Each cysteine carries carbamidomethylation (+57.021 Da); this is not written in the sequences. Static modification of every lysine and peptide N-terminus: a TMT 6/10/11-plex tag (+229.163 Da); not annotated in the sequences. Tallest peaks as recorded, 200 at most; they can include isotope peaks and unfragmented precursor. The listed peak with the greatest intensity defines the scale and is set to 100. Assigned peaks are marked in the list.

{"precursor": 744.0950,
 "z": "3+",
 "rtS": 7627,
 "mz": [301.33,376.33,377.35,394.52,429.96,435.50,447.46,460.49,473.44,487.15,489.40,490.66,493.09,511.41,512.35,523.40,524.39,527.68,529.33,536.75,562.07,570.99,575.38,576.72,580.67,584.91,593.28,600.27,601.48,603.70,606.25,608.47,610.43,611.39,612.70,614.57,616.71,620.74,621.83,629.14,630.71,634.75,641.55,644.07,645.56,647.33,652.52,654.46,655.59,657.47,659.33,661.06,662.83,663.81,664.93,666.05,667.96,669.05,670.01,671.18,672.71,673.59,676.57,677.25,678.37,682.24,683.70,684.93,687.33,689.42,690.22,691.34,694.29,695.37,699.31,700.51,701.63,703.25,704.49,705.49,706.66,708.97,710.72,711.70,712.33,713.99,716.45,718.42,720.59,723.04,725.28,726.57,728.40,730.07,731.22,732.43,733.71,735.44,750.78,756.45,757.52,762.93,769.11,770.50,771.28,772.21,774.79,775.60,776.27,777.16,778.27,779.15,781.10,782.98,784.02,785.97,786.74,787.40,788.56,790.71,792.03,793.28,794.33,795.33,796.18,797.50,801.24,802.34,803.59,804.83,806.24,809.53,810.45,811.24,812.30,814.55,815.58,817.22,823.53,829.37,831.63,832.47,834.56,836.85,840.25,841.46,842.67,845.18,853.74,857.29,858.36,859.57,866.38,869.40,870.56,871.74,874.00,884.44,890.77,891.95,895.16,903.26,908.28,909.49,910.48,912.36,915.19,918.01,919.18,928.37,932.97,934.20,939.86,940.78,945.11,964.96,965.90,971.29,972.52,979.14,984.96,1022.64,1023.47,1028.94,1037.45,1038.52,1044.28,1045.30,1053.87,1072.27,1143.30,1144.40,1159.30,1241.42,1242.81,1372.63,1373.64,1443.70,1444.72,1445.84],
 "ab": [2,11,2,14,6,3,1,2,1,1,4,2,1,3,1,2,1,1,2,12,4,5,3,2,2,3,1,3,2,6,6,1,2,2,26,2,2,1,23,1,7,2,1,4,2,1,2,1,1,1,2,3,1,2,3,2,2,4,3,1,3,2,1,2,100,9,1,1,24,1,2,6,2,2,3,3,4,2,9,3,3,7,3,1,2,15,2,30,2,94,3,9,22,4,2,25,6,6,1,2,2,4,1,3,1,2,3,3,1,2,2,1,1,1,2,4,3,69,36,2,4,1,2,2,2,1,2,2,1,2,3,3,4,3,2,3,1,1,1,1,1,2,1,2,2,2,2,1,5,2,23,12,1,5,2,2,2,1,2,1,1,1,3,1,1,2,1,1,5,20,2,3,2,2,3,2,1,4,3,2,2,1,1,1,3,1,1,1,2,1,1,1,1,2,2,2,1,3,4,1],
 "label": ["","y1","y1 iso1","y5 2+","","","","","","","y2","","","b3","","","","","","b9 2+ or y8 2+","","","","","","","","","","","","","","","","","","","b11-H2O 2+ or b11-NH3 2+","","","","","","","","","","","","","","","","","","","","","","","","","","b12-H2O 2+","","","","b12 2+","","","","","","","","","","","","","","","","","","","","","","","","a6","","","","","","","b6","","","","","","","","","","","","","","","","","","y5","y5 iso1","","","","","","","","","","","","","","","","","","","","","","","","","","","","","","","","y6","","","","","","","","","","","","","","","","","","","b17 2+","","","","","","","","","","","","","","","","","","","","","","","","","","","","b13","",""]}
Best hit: APLTSGIDSSTLAPSNLK
P(correct): 99%
Mods: only the fixed ones | Chemical formula: C92[13C]8H170N22[15N]2O32 | Calculated mass: 2229.2622 Da | Cleavages seen: 6 of 17 | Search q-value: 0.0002 | Protein's organism: Homo sapiens | Observed mass: 2229.263 Da

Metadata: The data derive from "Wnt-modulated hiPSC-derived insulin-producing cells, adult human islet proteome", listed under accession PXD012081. The sample was obtained from Homo sapiens. The sample: run type: fraction series; material: hiPSC-derived pancreatic endocrine cells and adult pancreatic islets (mixed in TMT pool); extract: basic pH reversed-phase peptide fraction. Digestion of the proteins employed trypsin. The instrument was Orbitrap Fusion, and the fragmentation method was CID. Fragments were measured at unit resolution, so match them within 0.5 m/z.